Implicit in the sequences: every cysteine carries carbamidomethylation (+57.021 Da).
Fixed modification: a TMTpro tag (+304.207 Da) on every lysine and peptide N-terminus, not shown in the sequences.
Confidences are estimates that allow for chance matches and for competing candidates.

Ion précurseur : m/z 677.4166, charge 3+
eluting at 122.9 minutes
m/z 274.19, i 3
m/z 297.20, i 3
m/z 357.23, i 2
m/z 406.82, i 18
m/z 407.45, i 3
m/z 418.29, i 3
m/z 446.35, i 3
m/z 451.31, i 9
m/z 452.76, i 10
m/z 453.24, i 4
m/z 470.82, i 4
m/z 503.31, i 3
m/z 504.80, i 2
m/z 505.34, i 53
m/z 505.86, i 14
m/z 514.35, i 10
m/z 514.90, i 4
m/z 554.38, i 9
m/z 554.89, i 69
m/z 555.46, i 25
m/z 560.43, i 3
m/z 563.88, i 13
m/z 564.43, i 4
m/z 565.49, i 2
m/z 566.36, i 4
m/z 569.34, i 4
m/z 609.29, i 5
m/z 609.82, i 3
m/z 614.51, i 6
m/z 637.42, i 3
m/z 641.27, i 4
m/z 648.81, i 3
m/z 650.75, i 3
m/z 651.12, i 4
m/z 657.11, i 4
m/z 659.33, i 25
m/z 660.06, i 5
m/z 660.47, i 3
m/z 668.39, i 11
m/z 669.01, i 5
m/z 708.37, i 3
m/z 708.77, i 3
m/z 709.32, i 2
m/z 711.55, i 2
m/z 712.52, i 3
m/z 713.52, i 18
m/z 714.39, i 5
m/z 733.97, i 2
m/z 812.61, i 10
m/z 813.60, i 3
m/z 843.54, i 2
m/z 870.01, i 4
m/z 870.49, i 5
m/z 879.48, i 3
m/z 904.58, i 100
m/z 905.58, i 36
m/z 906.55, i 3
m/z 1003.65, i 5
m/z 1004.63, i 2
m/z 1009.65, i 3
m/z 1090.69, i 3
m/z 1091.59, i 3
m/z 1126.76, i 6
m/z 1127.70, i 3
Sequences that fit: {"IPVVVQSVPVVYTAVR": 0.99}
Calculated mass: 2029.2260 Da; Precursor error: +1.0 ppm; Share of listed intensity explained: 62%; Bond coverage: 12 of 15; Protein match: Krueppel-like factor 12 (KLF12, Q9Y4X4); Position in protein: 186-201; Taxon: Homo sapiens; Neutral mass: 2029.228 Da
Identified fragments:
ion	m/z
y2	274.19
b5^2	406.82
b1	418.29
y4	446.35
y8^2	452.76
b7^2	514.35
b8-H2O^2	554.89
b8^2	563.88
y5	609.29
b3	614.51
y12^2	659.33
y6	708.37
b11^2	711.55
b4	713.52
b4 isotope	714.39
b5	812.61
b5 isotope	813.60
b13^2	843.54
y8	904.58
y8 isotope	905.58
y9	1003.65
y9 isotope	1004.63
b7-H2O	1009.65
y10	1090.69
y10 isotope	1091.59
b8	1126.76
b8 isotope	1127.70

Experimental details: Species of origin: Homo sapiens. Experimental condition: strain: Ramos; material: cells; extract: streptavidin enrichment of probe-labelled proteins (protein-directed ABPP); method: TMT multiplex, MS3, Orbitrap; multiplexed conditions: DMSO or competitors FWG-1A, FWG-1B, FWG-2A, FWG-2B (50 µM, 3 h) followed by alkyne probes FWG-3A, FWG-3B, FWG-4A, FWG-4B (10 µM, 1 h); fraction: 01. The enzyme used for digestion was trypsin. How were the ions fragmented? By CID. MS2 resolution: low (0.5 m/z tolerance).